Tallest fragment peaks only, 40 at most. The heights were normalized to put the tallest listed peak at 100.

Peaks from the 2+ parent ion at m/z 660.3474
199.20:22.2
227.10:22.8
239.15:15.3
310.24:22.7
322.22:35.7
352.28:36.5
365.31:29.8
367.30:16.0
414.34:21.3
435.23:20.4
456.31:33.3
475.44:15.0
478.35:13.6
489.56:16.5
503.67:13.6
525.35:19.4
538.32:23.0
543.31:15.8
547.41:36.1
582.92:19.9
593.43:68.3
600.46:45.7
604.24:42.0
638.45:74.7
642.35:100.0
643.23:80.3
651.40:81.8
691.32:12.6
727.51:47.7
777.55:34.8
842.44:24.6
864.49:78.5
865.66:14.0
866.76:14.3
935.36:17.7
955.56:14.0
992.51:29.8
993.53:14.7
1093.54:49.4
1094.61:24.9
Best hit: [+42.0106]-AITGASLADIM[+15.9949]AK 80%; else anything else 20%
Neutral mass: 1318.680 Da
Fragment ions: y3 +M[+15.9949]AK = 365.31; y4 +I = 478.35; y5 +D = 593.43; y7 +LA = 777.55; y8 +S = 864.49; y9 +A = 935.36; y10 +G = 992.51; y11 +T = 1093.54; y11++ = 547.41; y12++ +I = 604.24; b2 +[+42.0106]-AI = 227.10; b5 +TGA = 456.31; b6 +S = 543.31; b8 +LA = 727.51; b9 +D = 842.44; b10 +I = 955.56; b3-H2O = 310.24; b4-H2O = 367.30; b6-H2O = 525.35; b7-H2O = 638.45; a2 = 199.20; prec-H2O++ = 651.40; y8 13C = 865.66; y10 13C = 993.53; y11 13C = 1094.61

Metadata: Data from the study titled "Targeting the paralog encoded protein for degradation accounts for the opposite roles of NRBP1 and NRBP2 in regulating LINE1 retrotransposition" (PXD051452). The biological source of the sample is Homo sapiens. The sample: strain: MCF-7; material: cells; extract: immunoprecipitate, in-gel trypsin digest. The peptides result from digestion with trypsin. Low-resolution MS/MS; allow 0.5 m/z on fragment masses.